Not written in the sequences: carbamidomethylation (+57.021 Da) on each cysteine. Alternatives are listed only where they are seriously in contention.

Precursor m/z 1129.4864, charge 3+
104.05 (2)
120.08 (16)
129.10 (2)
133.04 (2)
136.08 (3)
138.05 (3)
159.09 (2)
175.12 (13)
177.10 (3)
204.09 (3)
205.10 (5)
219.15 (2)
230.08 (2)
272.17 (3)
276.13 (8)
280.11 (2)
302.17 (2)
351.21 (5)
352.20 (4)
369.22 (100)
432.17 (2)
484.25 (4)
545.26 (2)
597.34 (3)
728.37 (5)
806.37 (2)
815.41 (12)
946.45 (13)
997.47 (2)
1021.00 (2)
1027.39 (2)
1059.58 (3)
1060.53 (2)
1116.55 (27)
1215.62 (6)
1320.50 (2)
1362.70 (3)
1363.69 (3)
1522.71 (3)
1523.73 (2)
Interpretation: GFAFDCDDVNFTTDNLCFVGLM(+15.99)SM(+15.99)IDPPR [90%]
Modifications: oxidation on M22 and oxidation on M24
Formula: C146H216N36O49S4
Intensity explained: 62%
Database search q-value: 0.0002
Precursor neutral mass: 3385.437 Da
Order taken from the database: G1-F2, F4-V9, N10-M24
Explained peaks: 369.22 y3 | 120.08 Imm-F | 175.12 y1 | 276.13 b3 | 205.10 b2 | 351.21 y3-18 | 484.25 y4 | 352.20 y3-17 | 597.34 y5 | 177.10 a2 | 272.17 y2 | 1027.39 b9 | 133.04 Imm-C(cam) | 230.08 internal DN | 104.05 Imm-M | 432.17 internal TTDN

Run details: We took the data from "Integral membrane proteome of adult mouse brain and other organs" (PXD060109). Sample organism: Mus musculus. The protease here was trypsin.